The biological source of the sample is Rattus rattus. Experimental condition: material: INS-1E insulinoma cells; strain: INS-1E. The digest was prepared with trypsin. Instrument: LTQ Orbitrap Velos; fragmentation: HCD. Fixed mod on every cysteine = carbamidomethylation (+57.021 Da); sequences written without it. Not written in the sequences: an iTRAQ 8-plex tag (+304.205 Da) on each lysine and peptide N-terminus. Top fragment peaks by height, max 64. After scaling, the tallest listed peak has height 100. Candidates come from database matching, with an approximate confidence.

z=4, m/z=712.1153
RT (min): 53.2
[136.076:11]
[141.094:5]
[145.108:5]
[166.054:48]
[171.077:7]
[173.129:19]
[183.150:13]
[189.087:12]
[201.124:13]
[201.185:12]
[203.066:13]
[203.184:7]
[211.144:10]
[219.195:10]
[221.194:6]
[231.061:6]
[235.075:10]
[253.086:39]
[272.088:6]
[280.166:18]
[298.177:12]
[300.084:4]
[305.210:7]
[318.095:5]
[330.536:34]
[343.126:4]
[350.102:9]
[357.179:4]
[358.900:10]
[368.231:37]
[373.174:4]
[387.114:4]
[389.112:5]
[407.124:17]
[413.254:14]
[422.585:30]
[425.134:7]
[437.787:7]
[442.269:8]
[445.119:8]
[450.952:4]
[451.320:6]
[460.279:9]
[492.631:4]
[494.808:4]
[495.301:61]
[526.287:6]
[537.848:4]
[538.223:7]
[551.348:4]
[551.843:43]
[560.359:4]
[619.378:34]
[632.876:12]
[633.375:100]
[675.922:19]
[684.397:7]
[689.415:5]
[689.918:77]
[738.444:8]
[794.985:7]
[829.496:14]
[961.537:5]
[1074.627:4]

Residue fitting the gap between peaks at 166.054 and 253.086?
Subtraction gives 87.032, which matches the residue mass of serine (S) (87.032).

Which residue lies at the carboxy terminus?
Methionine, i.e. M.

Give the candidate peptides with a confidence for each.
HKDLYLPLSLDDSDSLGDSM[+15.9949] - secure, 99%

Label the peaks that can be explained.
imm Y at 136.076 | y1 at 166.054 | internal LS-CO at 173.129 | internal LP-CO at 183.150 | y2-CH4SO at 189.087 | internal LS at 201.124 | internal DS at 203.066 | internal LP at 211.144 | internal DD at 231.061 | y2-H2O at 235.075 | y2 at 253.086 | internal PLS-H2O at 280.166 | internal PLS at 298.177 | internal DDS-H2O at 300.084 | tag ion at 305.210 | internal DDS at 318.095 | b3^3 at 330.536 | y3-H2O at 350.102 | b4^3 at 368.231 | internal DSLG at 373.174 | y4-H2O at 407.124 | b5^3 at 422.585 | y4 at 425.134 | b2^2 at 437.787 | b1 at 442.269 | b6^3 at 460.279 | b7^3 at 492.631 | b3^2 at 495.301 | internal PLSLD at 526.287 | y5 at 538.223 | b4^2 at 551.843 | b5^2 at 633.375 | b6^2 at 689.918 | b7^2 at 738.444 | b8^2 at 794.985 | b9-H2O^2 at 829.496